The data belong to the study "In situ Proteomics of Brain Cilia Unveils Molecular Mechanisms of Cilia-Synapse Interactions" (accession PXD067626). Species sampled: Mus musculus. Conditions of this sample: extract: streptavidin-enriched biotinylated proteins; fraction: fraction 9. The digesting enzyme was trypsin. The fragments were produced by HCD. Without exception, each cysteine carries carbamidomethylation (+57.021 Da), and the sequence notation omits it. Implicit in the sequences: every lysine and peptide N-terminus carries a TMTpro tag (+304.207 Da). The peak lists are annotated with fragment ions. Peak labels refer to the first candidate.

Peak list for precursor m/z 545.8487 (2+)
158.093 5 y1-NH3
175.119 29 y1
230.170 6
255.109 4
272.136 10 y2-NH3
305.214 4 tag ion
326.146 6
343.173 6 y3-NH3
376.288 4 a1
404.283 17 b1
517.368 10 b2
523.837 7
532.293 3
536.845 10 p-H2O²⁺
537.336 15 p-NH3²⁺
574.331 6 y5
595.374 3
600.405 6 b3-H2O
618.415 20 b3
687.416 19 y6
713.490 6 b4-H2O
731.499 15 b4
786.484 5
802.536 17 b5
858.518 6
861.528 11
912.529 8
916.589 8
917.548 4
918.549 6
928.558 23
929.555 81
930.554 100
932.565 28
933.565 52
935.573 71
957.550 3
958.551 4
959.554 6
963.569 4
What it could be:
1) VITIANR 0.99
Elemental formula: C42[13C]7H88N12[15N]2O13 | Error: -0.2 ppm | Share of listed intensity explained: 31% | Bond coverage: 6 of 6 | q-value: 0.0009 | From protein: Dihydropyrimidinase-related protein 5 (Dpysl5, Q9EQF6) | Order taken from the database: none